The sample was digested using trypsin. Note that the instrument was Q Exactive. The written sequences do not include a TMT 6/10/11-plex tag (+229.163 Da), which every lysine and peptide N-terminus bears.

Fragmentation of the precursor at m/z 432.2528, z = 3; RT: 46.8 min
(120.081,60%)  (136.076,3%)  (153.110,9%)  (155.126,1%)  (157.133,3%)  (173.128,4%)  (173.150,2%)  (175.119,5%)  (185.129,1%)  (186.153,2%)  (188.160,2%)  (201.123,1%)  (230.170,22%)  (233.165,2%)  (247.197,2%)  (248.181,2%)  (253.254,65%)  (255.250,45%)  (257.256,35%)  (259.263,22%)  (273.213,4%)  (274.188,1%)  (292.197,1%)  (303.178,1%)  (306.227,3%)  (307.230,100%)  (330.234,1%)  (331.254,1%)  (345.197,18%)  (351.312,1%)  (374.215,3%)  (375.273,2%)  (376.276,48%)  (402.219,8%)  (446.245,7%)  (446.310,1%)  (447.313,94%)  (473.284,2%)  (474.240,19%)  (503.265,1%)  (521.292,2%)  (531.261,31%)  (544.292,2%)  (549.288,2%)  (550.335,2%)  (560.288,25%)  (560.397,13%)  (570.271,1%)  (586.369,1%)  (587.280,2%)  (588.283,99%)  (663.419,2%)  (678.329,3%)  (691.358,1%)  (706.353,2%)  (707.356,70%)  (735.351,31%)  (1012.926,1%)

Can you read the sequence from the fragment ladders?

Precursor (3+) at m/z 432.2528: neutral mass 1293.737 Da.

y ladder, starting at 19.018 for water plus a proton, read from the C-terminus:
y1 376.276: +357.258 = K(+229.16)
y2 447.313: +71.037 = A
y3 560.397: +113.084 = L/I
Between the last y ion and the whole peptide (MH+): 734.35 = a stretch that the mass alone does not identify

b series, read from the N-terminus, starting from a proton (1.007):
b1 345.197: +344.190 = D with the terminal +229.16
b2 474.240: +129.043 = E
b3 531.261: +57.021 = G
b4 588.283: +57.022 = G
b5 735.351: +147.068 = F
Last b ion to whole peptide (MH+, less water): 541.38 = a stretch that the mass alone does not identify

Assigned peptide DEGGFLAK, theoretical mass 1293.733 Da. The steps do not tell L from I, so the letters chosen there are not shown by the ladders.

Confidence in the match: 0.99
Ion assignments:
  120.081 immonium F
  157.133 internal LA-CO
  185.129 internal LA
  230.170 intact tag
  345.197 b1
  376.276 y1
  446.245 a2
  447.313 y2
  474.240 b2
  503.265 a3
  531.261 b3
  560.288 a4
  560.397 y3
  570.271 b4-H2O
  588.283 b4
  707.356 a5
  735.351 b5